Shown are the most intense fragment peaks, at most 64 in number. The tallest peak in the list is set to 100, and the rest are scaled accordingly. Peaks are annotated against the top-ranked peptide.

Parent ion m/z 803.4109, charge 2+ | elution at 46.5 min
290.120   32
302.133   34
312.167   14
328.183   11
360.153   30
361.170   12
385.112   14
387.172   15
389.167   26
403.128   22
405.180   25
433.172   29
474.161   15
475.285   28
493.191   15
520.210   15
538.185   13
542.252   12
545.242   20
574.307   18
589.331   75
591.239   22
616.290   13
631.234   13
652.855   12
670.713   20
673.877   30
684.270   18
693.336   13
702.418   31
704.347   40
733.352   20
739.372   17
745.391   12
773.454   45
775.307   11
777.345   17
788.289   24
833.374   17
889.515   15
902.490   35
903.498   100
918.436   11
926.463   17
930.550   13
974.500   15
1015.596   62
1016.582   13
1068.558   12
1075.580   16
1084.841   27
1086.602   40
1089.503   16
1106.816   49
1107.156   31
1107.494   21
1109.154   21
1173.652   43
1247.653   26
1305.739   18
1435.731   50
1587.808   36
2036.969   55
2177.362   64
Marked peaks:
290.120 MSA internal
302.133 b(3)
405.180 a(4)
433.172 b(4)
475.285 y(4)
520.210 b(5)
589.331 y(5)
591.239 b(6)
652.855 y(12)^2
702.418 y(6)
773.454 y(7)
833.374 b(8)
902.490 y(8)
1015.596 y(9)
1086.602 y(10)
1173.652 y(11)
Candidates:
1) VSDMSAIEALNNLTK (99%)
Elemental formula: C67H116N18O25S; Mass error: -0.5 ppm; Cleavages seen: 9 of 14; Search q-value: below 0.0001; Order not fixed by the main ion series: V1-D3, N12-K15

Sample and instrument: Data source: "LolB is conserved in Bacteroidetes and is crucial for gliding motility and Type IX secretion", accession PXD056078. Species sampled: Flavobacterium johnsoniae. The digesting enzyme was trypsin. The mass spectrometer was timsTOF Pro.